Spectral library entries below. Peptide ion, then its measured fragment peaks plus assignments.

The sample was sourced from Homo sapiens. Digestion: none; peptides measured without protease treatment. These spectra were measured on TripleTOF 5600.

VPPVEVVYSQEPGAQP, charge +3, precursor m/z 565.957
116.072 37 y1
155.078 13
183.150 8
195.098 9
197.130 9 b2
207.097 9
209.095 9
227.105 15 y2-NH3
261.149 15
294.187 9 b3
298.164 10
310.106 13
342.124 11
354.177 18 y4-H2O
371.202 9
403.262 9
423.222 32 int. PPVE
425.253 12
451.234 19
452.222 9 y5-NH3
454.186 9
469.245 38 y5
472.236 12
482.248 12
485.289 9
499.210 10
520.145 10
522.299 13 b5
541.311 10
545.305 10
556.815 15
581.194 10
593.356 10
598.290 20 y6
603.807 15
605.317 10
611.297 10
621.364 100 b6
653.265 15
672.332 10
680.301 14
682.359 15
717.349 10
717.858 21
720.440 73 b7
732.340 14
763.411 10
784.416 26
861.376 22
883.523 32
902.434 11
981.567 11
1098.596 41 b10
1107.543 23
1176.605 11
1209.632 12 b11-H2O
1227.642 42 b11
1547.791 33
1580.796 12 b15
1624.776 16
1694.954 20
1764.960 14
1873.623 14
2308.080 14
Conf.: 99%

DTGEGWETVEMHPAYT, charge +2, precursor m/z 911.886
138.065 18
187.075 25
199.071 19 b2-H2O
213.123 19
229.114 19
235.122 13
244.108 26
256.088 13 b3-H2O
261.084 13
332.158 13 int. PAY
431.190 14
451.224 17 y4
454.229 14
456.218 26
460.166 14 b5
482.260 14
499.191 14
526.213 14
531.226 14
559.244 15
570.262 22 y5-H2O
581.320 15
585.293 10
598.245 15
609.219 10
659.256 10
712.440 100
735.288 16 b13²⁺
757.333 23
766.376 16
780.441 16
848.380 40 y7
947.429 17 y8
981.051 13
1048.503 26 y9
1058.468 52
1086.483 17 b10-H2O
1141.534 14
1177.564 27 y10
1204.460 15
1243.589 27
1281.546 9
1282.688 18
1285.539 9
1296.906 9
1298.700 9
1301.585 9
1318.396 15
1336.521 9
1340.573 9
1357.628 9
1363.514 9
1369.277 9
1389.609 10
1396.650 10
1400.586 10
1402.605 19 y12-H2O
1420.626 39 y12
1433.643 10
1461.654 10
1489.719 10
1659.712 20
1821.828 21
2106.806 21
Conf.: 99%